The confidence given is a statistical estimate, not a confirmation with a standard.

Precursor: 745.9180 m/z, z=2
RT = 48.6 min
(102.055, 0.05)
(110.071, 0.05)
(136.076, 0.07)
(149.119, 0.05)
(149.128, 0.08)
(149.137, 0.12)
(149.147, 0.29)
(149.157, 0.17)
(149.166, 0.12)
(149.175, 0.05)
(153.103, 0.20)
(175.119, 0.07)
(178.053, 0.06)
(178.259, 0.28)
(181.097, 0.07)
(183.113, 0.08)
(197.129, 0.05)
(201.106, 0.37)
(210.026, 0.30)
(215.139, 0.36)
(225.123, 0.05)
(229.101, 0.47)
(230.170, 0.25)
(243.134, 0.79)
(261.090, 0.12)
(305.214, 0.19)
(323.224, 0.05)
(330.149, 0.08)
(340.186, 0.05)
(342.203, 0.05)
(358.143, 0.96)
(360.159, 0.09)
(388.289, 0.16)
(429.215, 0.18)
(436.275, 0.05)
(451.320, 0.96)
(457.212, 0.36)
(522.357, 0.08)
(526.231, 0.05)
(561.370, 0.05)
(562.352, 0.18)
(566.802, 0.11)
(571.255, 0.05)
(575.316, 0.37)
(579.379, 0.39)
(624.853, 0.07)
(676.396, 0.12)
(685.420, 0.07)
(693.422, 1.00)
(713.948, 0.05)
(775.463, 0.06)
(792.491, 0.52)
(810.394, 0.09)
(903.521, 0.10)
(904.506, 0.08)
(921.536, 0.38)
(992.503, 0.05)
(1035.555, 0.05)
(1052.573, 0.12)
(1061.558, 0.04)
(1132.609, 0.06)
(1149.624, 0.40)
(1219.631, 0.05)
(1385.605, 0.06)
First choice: LEVPMEVNQK[TMTpro] (confident, 99%)
Formula: C59[13C]7H112N14[15N]2O20S
Calculated monoisotopic mass: 1489.8135 Da
Precursor error: +5.3 ppm
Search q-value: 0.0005
From protein: Basal cell adhesion molecule (Bcam, Q9R069)
Position in protein: 185-194
Taxon: Mus musculus
Observed mass: 1489.821 Da
Peaks accounted for: imm E = 102.055 | int. VP = 197.129 | int. PM-28 = 201.106 | a2 = 215.139 | b2-18 = 225.123 | int. PM = 229.101 | b2 = 243.134 | int. ME = 261.090 | whole tag = 305.214 | b3 = 342.203 | int. PME = 358.143 | int. MEV = 360.159 | y1 = 451.320 | int. EVPM = 457.212 | y2-18 = 561.370 | y2-17 = 562.352 | y7-17(2+) = 566.802 | int. PMEVN = 571.255 | y7(2+) = 575.316 | y2 = 579.379 | y8(2+) = 624.853 | y3-17 = 676.396 | y3 = 693.422 | y4-17 = 775.463 | y4 = 792.491 | y5-18 = 903.521 | y5-17 = 904.506 | y5 = 921.536 | y6-17 = 1035.555 | y6 = 1052.573 | y7-17 = 1132.609 | y7 = 1149.624

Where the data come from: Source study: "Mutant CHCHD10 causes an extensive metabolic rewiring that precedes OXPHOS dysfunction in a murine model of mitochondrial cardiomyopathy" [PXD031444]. Organism(s): Mus musculus. The sample: material: heart. Digestion: trypsin. Mass spectrometer: Orbitrap Fusion Lumos. Fragmentation method: HCD.